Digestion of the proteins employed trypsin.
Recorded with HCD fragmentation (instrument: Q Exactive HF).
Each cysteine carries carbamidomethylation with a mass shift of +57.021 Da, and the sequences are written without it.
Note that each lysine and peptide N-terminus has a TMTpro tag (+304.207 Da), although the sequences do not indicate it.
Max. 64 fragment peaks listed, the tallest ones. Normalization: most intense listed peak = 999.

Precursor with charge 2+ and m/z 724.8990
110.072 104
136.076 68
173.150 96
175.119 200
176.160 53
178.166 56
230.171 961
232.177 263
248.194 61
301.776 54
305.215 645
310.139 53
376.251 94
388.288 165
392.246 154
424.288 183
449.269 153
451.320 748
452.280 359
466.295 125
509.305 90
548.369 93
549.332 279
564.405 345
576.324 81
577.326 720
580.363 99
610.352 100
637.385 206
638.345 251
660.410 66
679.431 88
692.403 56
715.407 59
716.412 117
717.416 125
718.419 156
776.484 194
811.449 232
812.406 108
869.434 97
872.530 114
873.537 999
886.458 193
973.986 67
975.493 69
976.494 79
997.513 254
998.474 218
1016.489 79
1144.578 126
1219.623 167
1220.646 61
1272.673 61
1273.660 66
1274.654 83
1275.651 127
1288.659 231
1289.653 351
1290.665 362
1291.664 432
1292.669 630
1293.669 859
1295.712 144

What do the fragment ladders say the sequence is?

From precursor m/z 724.8990 and charge 2+, the neutral mass comes to 1447.783 Da.

The y series is read from the C-terminus and starts from water plus a proton (19.018):
y1 451.320: +432.302 = K(+304.21)
y2 580.363: +129.043 = E
y3 637.385: +57.022 = G
y5 811.449: +174.064 = a gap consistent with S + S
y? 997.513: +186.064 = possibly W, or A + D, or E + G (order not shown)
Delta (MH+ - last y): 451.28 = F with the terminal +304.21

b ladder, starting at 1.007 for a proton, read from the N-terminus:
b1 452.280: +451.273 = F with the terminal +304.21
b2 509.305: +57.025 = G
b3 638.345: +129.040 = E
b5 812.406: +174.061 = a gap consistent with S + S
b6 869.434: +57.028 = G
b7 998.474: +129.040 = E
From the last b ion up to MH+ less water: 432.31 = K(+304.21)

Together the steps give FGE[174.061]GEK, with each open stretch written as its mass.

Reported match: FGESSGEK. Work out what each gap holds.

174.061 = SS (calculated 174.064)
The peptide's calculated mass is 1447.780 Da.

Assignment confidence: high
Peak identities: y1+ 451.320 | y2+ 580.363 | y3+ 637.385 | y5+ 811.449 | y7+ 997.513 | b1+ 452.280 | b2+ 509.305 | b3+ 638.345 | b5+ 812.406 | b6+ 869.434 | b7+ 998.474 | a1+ 424.288 | a3+ 610.352 | intact tag 305.215
Likely interfering peptide: SGQPPDLK, charge 2, m/z 725.43; its peaks: b2+ 449.269 | y2+ 564.405 | b3+ 577.326 | y3+ 679.431 | y4+ 776.484 | y5+ 873.537 | b6+ 886.458